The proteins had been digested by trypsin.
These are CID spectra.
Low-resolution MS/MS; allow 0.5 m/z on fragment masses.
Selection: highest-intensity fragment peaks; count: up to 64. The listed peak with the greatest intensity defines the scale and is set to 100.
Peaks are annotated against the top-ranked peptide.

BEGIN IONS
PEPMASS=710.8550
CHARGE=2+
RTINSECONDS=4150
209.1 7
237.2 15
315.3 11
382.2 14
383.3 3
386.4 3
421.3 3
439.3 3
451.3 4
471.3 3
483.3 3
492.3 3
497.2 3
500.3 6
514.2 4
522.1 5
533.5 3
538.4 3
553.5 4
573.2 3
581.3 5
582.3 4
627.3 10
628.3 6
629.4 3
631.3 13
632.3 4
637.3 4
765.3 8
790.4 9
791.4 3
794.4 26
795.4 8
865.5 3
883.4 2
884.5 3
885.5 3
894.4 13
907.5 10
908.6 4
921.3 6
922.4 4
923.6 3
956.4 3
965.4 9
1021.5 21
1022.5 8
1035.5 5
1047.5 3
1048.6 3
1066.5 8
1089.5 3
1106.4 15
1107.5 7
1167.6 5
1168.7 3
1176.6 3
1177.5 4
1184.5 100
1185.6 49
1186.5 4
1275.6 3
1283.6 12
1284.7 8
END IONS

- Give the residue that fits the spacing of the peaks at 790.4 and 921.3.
  With a residue mass of 131.0, methionine (M) matches the gap of 130.9.

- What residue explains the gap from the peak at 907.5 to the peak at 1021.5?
  The separation is 114.0, consistent with asparagine (N) at residue mass 114.0.

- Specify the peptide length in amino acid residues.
  Residue count: 12.

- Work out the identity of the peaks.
  y3 +PAK 315.3
y5 +NA 500.3
y6 +M 631.3
y7 +Y 794.4
y8 +L 907.5
y9 +N 1021.5
y10 +Y 1184.5
y11 +V 1283.6
b2 +HV 237.2
b4 +YN 514.2
b5 +L 627.3
b6 +Y 790.4
b7 +M 921.3
b8 +N 1035.5
b9 +A 1106.4
y5-NH3 483.3
y10-NH3 1167.6
b3-H2O 382.2
b4-NH3 497.2
b9-NH3 1089.5
a2 209.1
b3-H2O isotope 383.3
y6 isotope 632.3
b6 isotope 791.4
y7 isotope 795.4
y8 isotope 908.6
b7 isotope 922.4
y9 isotope 1022.5
b9 isotope 1107.5
y10-NH3 isotope 1168.7
y10 isotope 1185.6
y11 isotope 1284.7

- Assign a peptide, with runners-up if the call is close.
  HVYNLYMNAPAK, 99%

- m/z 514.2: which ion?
  mz=514.2; ion=b4; description=the first 4 residues (HVYN), charge 1+

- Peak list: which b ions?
  b2, b4, b5, b6, b7, b8 and b9.

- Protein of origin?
  Glycosyltransferase (B9G79_09745, A0A1Z3N8M8, Bdellovibrio bacteriovorus), residues 109 to 120.

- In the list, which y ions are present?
  y3, y5, y6, y7, y8, y9, y10 and y11.